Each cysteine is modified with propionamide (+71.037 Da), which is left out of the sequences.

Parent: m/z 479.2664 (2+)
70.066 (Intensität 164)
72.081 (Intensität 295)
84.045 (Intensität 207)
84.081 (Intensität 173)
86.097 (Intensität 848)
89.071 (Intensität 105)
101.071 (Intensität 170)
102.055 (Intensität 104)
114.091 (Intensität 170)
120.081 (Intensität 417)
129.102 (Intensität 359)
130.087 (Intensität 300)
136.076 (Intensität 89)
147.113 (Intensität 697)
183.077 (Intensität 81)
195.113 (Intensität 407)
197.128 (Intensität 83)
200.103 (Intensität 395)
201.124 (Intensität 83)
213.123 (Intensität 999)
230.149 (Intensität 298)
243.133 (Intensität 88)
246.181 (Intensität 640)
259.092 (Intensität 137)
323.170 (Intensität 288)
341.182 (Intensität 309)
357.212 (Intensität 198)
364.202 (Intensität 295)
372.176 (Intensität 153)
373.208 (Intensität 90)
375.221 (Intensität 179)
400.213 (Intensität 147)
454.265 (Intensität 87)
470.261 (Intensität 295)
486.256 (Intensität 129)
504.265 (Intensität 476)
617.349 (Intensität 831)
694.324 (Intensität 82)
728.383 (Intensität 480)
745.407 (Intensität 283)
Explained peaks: b2 at 213.123, immonium L/I at 86.097, y5 at 617.349, y1 at 147.113, y2 at 246.181, y6-NH3 at 728.383, y4 at 504.265, b2-H2O at 195.113, int(AQ) at 200.103, y1-H2O at 129.102, b3 at 341.182, y1-NH3 at 130.087, immonium V at 72.081, precursor-H2O(2+) at 470.261, y6-H2O(2+) at 364.202, b3-H2O at 323.170, y6 at 745.407, immonium E-H2O at 84.045, y3-H2O at 357.212, y3 at 375.221, immonium K-NH3 at 84.081, immonium Q at 101.071, a1 at 114.091, int(LEE) at 372.176, y7-NH3(2+) at 400.213, int(EE) at 259.092, y4-H2O at 486.256, immonium E at 102.055, y6(2+) at 373.208, int(LE) at 243.133, b4 at 454.265
What it could be:
* [+27.9949]-IAQLEEVK (high, 85%)
Modifications: formylation on the N-terminus | Chemical formula: C42H72N10O15 | Precursor error: +0.4 ppm | Backbone bonds with an ion: 6 of 7 | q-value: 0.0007 | Observed mass: 956.518 Da | Order not fixed by the main ion series: I1-A2

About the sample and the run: Taxon: Bos taurus. Sample conditions: strain: German Holstein; material: kidney cortex and medulla; medium: total mixed ration, 15% crude protein. enzyme=trypsin. Measurements were performed with Q Exactive HF as the instrument.